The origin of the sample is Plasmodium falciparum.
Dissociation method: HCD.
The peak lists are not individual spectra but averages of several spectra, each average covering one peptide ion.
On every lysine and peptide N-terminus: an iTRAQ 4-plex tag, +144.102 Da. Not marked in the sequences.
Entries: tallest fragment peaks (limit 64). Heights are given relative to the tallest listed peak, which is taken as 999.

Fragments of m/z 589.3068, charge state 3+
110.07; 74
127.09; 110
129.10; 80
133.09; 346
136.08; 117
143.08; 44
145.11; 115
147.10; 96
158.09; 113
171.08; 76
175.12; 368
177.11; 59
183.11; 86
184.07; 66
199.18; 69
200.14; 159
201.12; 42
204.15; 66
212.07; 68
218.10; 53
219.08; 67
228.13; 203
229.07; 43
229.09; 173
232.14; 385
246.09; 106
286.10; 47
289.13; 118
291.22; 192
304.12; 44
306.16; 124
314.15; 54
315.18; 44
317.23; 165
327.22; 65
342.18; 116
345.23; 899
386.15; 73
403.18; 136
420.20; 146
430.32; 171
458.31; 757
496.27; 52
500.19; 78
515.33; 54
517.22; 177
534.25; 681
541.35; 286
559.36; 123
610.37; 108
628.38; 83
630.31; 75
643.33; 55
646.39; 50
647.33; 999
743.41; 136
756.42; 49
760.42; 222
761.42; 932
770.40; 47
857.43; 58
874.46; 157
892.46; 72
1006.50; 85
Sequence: SIITSDMNILNNMR
Confidence in the match: very strong, 99%
Also possible: nothing close
Monoisotopic mass: 1764.8984 Da | Share of listed intensity explained: 79% | Bond coverage: 13 of 13 | Order taken from the database: none
Identified fragments:
y(5): 647.33
b(6): 761.42
b(2): 345.23
b(3): 458.31
y(4): 534.25
b(1): 232.14
y(1): 175.12
b(4)-H2O: 541.35
y(6): 760.42
int. NI: 228.13
y(4)-NH3: 517.22
int. NN: 229.09
a(3): 430.32
a(2): 317.23
int. NI-CO: 200.14
y(7): 874.46
y(3): 420.20
y(3)-NH3: 403.18
b(6)-H2O: 743.41
y(2): 306.16
b(4): 559.36
y(2)-NH3: 289.13
int. LNN: 342.18
whole tag: 145.11
y(1)-NH3: 158.09
int. MN: 246.09
b(8): 1006.50
b(5)-H2O: 628.38
y(5)-NH3: 630.31
b(7): 892.46
a(1): 204.15
b(2)-H2O: 327.22
y(7)-NH3: 857.43
int. MN-CO: 218.10
b(5): 646.39
int. TSD-H2O: 286.10
int. TSD: 304.12